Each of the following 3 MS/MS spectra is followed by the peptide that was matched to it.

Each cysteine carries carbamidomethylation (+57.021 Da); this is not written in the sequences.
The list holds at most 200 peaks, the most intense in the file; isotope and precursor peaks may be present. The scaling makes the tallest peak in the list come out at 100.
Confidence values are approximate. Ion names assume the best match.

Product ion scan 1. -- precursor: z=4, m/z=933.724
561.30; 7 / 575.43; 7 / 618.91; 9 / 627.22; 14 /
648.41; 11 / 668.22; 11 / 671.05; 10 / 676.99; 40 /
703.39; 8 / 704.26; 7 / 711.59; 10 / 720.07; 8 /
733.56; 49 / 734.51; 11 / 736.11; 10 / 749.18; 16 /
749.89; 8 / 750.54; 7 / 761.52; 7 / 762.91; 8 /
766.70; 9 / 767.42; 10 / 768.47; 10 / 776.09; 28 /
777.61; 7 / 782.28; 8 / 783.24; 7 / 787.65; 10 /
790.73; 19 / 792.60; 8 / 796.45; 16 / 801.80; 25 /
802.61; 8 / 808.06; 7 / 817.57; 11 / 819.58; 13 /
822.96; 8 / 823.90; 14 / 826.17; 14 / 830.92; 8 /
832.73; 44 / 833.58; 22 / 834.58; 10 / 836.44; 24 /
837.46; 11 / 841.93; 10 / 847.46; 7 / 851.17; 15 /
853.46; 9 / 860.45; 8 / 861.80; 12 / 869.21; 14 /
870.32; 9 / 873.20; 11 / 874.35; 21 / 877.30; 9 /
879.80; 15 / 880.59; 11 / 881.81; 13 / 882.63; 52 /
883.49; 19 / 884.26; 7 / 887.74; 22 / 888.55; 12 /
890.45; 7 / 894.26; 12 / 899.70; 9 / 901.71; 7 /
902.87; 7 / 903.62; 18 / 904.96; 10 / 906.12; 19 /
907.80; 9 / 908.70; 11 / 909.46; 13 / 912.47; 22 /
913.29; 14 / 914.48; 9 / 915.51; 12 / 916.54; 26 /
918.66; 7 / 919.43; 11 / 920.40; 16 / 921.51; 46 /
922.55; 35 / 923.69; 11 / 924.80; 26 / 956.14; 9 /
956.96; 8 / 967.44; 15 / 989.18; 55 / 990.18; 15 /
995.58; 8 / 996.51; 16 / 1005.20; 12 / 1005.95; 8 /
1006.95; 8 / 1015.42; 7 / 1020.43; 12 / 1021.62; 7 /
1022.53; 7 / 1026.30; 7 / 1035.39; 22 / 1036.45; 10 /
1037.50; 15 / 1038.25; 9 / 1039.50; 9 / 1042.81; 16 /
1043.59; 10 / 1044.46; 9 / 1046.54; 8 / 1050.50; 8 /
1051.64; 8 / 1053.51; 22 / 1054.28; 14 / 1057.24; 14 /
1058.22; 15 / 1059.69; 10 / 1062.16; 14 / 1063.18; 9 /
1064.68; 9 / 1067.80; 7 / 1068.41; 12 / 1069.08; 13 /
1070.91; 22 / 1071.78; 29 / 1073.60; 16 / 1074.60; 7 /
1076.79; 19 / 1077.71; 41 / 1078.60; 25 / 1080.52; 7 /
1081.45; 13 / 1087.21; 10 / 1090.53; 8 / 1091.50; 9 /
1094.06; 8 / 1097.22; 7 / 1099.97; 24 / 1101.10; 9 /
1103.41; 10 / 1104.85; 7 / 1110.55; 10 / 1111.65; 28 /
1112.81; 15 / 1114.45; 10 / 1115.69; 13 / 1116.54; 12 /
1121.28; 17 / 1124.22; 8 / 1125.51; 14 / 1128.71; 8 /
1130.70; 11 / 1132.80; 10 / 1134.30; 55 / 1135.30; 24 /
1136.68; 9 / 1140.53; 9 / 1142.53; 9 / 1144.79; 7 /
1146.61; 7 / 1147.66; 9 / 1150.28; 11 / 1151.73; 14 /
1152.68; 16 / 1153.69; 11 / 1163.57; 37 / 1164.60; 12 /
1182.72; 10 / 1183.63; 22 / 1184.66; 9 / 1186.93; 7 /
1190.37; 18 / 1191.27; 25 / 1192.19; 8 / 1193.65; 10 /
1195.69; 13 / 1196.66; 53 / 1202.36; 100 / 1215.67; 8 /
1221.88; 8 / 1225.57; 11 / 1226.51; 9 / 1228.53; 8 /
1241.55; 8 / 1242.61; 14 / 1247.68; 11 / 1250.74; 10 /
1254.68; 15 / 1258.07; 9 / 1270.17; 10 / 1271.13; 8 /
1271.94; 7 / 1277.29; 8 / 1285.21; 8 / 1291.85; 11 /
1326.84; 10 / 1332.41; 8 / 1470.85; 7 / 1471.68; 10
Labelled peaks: 1134.30 [y22²⁺], 733.56 [b13²⁺], 676.99 [b12²⁺], 1111.65 [y11], 836.44 [y8], 967.44 [y9], 1112.81 [y11+i], 648.41 [y6], 1225.57 [y12], 837.46 [y8+i], 1226.51 [y12+i], 956.14 [b17²⁺], 1332.41 [y26²⁺], 561.30 [y5]
Top hit: ELPDEDKIELAVINPAYVMGPVINGSMSTSSEVVK - almost certain

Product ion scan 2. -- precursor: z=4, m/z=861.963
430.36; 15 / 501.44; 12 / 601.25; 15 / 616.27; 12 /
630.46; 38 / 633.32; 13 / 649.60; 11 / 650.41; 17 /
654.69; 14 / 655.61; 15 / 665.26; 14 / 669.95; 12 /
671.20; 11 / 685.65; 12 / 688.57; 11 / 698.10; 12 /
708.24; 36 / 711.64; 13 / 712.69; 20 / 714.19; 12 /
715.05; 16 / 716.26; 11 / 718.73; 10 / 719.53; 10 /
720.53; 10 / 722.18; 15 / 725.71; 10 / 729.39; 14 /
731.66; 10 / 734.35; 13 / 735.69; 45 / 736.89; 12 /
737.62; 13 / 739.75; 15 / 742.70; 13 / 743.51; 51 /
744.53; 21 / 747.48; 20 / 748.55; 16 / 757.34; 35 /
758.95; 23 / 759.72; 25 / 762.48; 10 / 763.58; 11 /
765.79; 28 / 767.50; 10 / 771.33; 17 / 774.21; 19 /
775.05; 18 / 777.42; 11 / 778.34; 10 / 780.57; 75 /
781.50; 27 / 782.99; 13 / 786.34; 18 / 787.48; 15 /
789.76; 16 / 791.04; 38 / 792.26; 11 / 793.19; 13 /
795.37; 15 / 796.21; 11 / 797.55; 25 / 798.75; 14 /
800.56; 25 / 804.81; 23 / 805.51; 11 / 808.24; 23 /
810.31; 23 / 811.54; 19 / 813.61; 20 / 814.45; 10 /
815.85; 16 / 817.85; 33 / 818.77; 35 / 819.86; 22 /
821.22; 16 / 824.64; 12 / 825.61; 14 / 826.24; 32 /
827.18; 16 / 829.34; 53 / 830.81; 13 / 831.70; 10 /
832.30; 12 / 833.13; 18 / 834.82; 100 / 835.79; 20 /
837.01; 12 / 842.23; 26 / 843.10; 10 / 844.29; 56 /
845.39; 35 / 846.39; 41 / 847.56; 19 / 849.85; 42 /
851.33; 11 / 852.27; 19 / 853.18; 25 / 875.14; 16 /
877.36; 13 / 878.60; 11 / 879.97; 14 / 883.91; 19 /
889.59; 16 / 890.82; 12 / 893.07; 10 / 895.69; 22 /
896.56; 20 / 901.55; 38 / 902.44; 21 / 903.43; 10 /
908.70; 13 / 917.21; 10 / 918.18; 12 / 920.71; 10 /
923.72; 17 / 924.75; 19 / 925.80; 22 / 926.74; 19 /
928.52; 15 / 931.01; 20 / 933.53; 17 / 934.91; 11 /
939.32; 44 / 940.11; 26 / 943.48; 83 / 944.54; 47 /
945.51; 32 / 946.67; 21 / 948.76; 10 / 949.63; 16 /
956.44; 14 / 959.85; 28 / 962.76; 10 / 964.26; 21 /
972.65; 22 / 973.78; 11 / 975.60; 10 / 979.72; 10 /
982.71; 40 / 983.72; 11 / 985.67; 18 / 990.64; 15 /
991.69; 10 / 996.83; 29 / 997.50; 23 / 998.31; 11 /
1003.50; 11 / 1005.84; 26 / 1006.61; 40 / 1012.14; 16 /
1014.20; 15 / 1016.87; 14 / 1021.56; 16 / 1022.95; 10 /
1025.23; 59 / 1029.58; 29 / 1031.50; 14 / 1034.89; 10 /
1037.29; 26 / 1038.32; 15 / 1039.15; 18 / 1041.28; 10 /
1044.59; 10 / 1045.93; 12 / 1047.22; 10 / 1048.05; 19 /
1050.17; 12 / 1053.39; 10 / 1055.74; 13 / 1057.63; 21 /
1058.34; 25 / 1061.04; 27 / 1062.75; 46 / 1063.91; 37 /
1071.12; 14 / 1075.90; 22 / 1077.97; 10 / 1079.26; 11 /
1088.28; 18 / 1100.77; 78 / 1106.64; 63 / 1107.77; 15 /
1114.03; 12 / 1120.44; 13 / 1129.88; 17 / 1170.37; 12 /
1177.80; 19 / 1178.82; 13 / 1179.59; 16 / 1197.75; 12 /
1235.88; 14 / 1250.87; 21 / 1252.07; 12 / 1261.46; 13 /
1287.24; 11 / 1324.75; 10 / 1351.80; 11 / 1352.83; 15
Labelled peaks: 943.48 [y9], 780.57 [b20³⁺], 1106.64 [y10], 1025.23 [b27³⁺], 844.29 [b7], 743.51 [y7], 944.54 [y9+i], 1062.75 [b28³⁺], 630.46 [y6], 901.55 [b23³⁺], 845.39 [b7+i], 744.53 [y7+i], 1177.80 [y11], 1179.59 [b10], 430.36 [y4], 1107.77 [y10+i], 1178.82 [y11+i], 501.44 [y5], 1324.75 [y12]
Top hit: M[Oxidation]KDVLQITPHEIKDTLIEM[Oxidation]AYSLIEAGLIK - almost certain

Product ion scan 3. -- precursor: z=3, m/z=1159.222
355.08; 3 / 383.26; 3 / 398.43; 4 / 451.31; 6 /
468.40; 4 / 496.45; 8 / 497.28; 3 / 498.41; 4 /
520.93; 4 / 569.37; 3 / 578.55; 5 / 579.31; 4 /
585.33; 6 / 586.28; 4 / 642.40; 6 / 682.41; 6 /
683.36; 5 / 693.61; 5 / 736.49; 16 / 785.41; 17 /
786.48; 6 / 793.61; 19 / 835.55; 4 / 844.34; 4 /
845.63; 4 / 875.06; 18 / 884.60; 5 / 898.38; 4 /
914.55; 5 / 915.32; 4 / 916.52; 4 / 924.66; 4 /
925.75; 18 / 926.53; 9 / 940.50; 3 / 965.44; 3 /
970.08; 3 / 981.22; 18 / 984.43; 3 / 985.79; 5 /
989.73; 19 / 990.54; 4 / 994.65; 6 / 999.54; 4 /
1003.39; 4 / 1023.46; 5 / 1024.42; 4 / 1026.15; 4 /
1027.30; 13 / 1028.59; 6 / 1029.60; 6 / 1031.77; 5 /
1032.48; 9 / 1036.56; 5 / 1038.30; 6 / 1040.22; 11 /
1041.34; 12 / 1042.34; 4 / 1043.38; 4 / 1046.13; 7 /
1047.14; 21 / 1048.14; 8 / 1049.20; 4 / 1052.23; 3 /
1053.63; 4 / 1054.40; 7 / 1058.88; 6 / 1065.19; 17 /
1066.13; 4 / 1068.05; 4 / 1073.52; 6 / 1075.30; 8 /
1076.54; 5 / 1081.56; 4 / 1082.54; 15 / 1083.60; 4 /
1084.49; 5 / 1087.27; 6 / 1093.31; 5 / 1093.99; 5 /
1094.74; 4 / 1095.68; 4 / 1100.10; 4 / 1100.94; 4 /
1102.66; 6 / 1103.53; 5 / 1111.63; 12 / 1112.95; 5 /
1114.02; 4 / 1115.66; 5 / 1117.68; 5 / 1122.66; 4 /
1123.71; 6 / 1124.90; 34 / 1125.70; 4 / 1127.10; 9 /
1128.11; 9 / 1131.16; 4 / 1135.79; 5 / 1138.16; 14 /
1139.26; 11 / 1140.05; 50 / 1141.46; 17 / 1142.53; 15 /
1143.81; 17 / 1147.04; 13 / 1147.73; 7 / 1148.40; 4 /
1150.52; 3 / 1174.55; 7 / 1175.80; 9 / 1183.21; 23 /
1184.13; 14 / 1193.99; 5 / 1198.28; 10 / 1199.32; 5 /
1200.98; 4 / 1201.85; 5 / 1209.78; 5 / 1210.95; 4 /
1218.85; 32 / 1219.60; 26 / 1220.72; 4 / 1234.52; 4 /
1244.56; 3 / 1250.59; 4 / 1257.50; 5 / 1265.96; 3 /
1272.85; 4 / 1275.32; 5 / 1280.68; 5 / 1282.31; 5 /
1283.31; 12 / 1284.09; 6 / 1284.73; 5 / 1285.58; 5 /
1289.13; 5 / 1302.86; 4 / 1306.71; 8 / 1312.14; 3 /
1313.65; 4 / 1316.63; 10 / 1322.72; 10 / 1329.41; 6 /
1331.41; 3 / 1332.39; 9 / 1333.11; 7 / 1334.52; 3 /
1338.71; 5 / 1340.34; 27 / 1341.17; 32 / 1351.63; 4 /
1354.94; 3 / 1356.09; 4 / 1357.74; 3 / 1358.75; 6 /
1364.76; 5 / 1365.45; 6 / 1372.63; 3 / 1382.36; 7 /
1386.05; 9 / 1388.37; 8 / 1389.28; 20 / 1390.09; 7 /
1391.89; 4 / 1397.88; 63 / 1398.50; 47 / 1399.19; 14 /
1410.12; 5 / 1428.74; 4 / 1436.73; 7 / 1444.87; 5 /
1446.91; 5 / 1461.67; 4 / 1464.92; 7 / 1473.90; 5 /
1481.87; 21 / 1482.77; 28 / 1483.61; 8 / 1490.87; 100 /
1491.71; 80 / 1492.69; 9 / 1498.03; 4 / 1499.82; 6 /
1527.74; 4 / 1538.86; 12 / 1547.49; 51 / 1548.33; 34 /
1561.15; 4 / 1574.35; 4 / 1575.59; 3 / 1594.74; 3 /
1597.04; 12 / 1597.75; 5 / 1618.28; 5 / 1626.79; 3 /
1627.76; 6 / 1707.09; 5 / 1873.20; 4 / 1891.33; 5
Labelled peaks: 1490.87 [y25²⁺], 1397.88 [y24²⁺], 1547.49 [y26²⁺], 1218.85 [y21²⁺], 1340.34 [y23²⁺], 1183.21 [y20²⁺], 1047.14 [y17²⁺], 989.73 [y16²⁺], 793.61 [y13²⁺], 875.06 [y14²⁺], 925.75 [y15²⁺], 1065.19 [y27³⁺], 785.41 [y6], 736.49 [y12²⁺], 1082.54 [y18²⁺], 1027.30 [y8], 1111.63 [b10], 1283.31 [y22²⁺], 1597.04 [y27²⁺], 496.45 [b5], 585.33 [y4], 786.48 [y6+i], 682.41 [b6], 914.55 [y7], 383.26 [b4], 1626.79 [b15], 497.28 [b5+i]
Top hit: GLIVLWDNEASNADQTYNSTQQLESLSWHR - almost certain

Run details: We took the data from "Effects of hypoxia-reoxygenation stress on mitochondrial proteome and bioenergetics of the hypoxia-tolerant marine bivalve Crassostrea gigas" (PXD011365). Sample: Magallana gigas. Enzymatic digestion was performed using trypsin. The fragment scans are low resolution (about ±0.5 m/z).